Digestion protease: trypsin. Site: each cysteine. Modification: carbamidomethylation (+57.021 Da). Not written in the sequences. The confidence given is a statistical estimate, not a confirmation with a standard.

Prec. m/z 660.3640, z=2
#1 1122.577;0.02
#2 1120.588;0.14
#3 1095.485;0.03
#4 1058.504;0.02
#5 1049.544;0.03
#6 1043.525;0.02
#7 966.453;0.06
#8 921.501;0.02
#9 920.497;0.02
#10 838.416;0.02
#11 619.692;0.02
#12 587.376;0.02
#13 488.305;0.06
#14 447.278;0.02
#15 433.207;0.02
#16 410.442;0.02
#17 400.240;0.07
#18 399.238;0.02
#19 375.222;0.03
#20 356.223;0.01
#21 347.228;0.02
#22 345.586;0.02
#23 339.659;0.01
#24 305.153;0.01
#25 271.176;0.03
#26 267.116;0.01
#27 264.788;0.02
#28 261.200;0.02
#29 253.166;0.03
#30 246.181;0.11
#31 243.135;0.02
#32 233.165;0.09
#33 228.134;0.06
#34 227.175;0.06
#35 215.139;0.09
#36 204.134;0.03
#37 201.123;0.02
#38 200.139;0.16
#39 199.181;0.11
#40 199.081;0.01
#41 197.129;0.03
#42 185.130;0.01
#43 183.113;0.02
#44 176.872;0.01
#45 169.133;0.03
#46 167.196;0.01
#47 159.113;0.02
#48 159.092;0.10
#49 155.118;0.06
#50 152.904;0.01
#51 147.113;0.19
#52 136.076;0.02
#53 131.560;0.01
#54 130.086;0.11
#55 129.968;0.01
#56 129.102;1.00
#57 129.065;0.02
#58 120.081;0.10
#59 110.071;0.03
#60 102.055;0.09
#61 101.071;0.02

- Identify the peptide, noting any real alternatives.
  {"AKAEGFEVLEVK": "99%"}

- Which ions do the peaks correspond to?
  Imm-E at 102.055, Imm-F at 120.081, y1-H2O at 129.102, y1-NH3 at 130.086, y1 at 147.113, b2-NH3 at 183.113, b2 at 200.139, y2 at 246.181, b3-H2O at 253.166, b3 at 271.176, y3 at 375.222, int GFEV at 433.207, y4 at 488.305, y5 at 587.376, y9 at 1049.544, y10 at 1120.588

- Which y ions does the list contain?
  y1, y2, y3, y4, y5, y9 and y10.

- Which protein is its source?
  Ketol-acid reductoisomerase (NADP(+)) (ilvC, A0AAE7PIF1, Helicobacter pylori), residues 58 to 69.

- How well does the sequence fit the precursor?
  The error is +0.1 ppm, given a calculated m/z of 660.3639.

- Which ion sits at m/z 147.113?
  The signal at m/z 147.113 is annotated y1: the last residue (K), charge 1+.